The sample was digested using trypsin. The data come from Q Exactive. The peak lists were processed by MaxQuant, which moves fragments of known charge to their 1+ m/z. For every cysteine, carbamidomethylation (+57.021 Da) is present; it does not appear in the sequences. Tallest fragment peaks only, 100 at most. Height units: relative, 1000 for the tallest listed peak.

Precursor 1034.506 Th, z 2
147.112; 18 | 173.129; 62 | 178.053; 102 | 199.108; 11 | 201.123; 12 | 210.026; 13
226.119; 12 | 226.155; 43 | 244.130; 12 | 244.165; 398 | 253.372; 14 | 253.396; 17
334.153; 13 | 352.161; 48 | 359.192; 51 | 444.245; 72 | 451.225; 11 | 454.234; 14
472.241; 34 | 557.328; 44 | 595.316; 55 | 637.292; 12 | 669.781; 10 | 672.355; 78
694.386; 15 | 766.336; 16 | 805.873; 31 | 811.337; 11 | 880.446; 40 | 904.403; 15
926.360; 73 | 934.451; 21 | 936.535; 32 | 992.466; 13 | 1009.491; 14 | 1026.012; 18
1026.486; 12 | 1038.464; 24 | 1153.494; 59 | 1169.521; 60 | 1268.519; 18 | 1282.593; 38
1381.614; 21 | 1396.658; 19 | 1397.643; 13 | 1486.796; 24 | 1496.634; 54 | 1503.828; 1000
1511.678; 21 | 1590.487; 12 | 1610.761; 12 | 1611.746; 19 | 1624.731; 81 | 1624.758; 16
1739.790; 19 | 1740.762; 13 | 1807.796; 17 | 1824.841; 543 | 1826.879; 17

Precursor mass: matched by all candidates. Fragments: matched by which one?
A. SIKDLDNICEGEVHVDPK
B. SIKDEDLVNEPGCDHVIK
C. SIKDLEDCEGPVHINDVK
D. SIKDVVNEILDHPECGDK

Answer A: SIKDLDNICEGEVHVDPK. The matched b and y ions number 21 for A, 6 for B, 8 for C and 6 for D.

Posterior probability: 99%
Fragment annotation:
147.11	y1
173.13	a2
201.12	b2
226.16	y2-H2O
244.13	internal KD
244.17	y2
352.16	internal HVD
359.19	y3
444.25	b4
472.24	internal KDLD
557.33	b5
595.32	y5
672.36	b6
694.39	y6
805.87	b14++
880.45	y8
904.40	b16-NH3++
934.45	y16++
992.47	y9-NH3
1009.49	y9
1169.52	y10
1282.59	y11
1396.66	y12
1511.68	y13
1610.76	b14
1624.76	y14
1739.79	y15
1807.80	b16-NH3
1824.84	b16